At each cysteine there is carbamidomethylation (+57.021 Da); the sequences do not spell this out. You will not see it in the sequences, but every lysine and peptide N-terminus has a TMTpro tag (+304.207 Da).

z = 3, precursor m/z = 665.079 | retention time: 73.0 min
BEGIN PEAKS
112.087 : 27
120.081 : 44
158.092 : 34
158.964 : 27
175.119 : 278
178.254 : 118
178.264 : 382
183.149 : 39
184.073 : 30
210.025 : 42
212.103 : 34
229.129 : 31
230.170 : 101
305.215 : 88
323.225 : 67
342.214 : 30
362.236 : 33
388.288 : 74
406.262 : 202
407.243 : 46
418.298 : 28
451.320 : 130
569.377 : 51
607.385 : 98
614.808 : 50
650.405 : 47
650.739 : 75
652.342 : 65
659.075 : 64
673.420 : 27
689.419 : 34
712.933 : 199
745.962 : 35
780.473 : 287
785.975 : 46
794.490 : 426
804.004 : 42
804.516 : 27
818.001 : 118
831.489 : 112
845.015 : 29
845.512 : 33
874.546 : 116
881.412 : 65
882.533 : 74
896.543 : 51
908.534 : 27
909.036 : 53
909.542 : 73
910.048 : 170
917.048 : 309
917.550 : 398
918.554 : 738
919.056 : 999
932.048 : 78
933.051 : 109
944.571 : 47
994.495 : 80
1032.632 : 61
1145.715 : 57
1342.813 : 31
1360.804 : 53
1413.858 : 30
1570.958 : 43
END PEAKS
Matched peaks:
* 175.119 = y1
* 569.377 = y5
* 342.214 = y6 2+
* 780.473 = y7
* 689.419 = y13 2+
* 745.962 = y14 2+
* 794.490 = y15 2+
* 406.262 = b1
* 673.420 = b4
* 831.489 = b6
* 944.571 = b7
* 607.385 = b9 2+
* 712.933 = b11 2+
* 818.001 = b13 2+
* 874.546 = b14 2+
* 158.092 = y1-NH3
* 229.129 = y2-NH3
* 1032.632 = y9-NH3
* 1145.715 = y10-NH3
* 1360.804 = y13-NH3
* 785.975 = y15-NH3 2+
* 659.075 = precursor-H2O 3+
* 112.087 = imm R-NH3
* 305.215 = cleaved tag
Candidate: TPLGSALLRPNPILAR
Confidence: firm, 99%
Molecular formula: C84[13C]7H158N24[15N]2O23
Intensity explained: 34%
Protein: NF-kappa-B inhibitor beta (Nfkbib, Q60778)
Precursor neutral mass: 1992.215 Da

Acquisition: Sample origin: Mus musculus. Recorded for this sample: material: heart. Proteins were cut into peptides with trypsin. Instrument: Orbitrap Fusion Lumos; fragmentation: HCD.